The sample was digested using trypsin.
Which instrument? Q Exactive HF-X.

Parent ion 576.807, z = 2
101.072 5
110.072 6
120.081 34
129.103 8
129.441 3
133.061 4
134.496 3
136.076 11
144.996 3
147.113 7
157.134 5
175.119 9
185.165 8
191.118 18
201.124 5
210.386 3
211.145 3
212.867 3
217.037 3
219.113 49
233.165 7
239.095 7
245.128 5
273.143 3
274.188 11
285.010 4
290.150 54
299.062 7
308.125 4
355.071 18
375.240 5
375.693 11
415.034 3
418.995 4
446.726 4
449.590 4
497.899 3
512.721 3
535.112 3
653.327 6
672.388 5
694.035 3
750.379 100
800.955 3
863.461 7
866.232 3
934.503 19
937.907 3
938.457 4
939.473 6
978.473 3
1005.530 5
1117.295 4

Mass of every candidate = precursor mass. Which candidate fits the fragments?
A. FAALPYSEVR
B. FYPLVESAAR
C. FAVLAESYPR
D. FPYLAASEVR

Answer: A
In terms of matched b and y ions, the counts are 10 for A, 2 for B, 4 for C and 5 for D.

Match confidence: secure
Fragment ions: 750.379 = b7 | 290.150 = b3 | 219.113 = b2 | 120.081 = Imm-F | 934.503 = y8 | 191.118 = a2 | 375.693 = y6^2 | 136.076 = Imm-Y | 274.188 = y2 | 175.119 = y1 | 863.461 = y7 | 653.327 = y5 | 1005.530 = y9 | 211.145 = int LP